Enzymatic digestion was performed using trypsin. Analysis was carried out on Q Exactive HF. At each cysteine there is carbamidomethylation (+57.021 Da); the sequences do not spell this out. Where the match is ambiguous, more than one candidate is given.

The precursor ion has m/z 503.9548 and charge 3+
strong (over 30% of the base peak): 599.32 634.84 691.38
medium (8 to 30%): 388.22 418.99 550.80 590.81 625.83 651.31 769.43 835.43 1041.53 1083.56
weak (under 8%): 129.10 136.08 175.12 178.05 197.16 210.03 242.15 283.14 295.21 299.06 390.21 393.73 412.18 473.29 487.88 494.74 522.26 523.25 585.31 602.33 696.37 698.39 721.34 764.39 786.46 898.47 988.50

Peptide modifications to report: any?
No, there is none to report.

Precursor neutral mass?
Neutral mass = 3 × (m/z − 1.00728) = 1508.843 Da.

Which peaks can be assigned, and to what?
y1 at 175.12, y4 at 473.29, y5 at 602.33, y7 at 786.46, y7++ at 393.73, y10++ at 550.80, y11++ at 599.32, y12++ at 634.84, y13++ at 691.38, y5-NH3 at 585.31, y7-NH3 at 769.43, y8-NH3 at 898.47, y10-NH3 at 1083.56, y11-NH3++ at 590.81, y12-H2O++ at 625.83, b3-H2O at 295.21, internal PGQ at 283.14, internal PGQE at 412.18

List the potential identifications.
1. KLAPGQEALEAARR (firm, 99%)

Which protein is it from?
Dolichyl-diphosphooligosaccharide--protein glycosyltransferase subunit 1 (CHLRE_12g523300v5, A0A2K3D477), residues 575 to 588.

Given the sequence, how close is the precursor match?
The calculated m/z comes out at 503.9547, for an error of +0.2 ppm.

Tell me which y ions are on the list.
y1, y4, y5, y7, y10, y11, y12 and y13.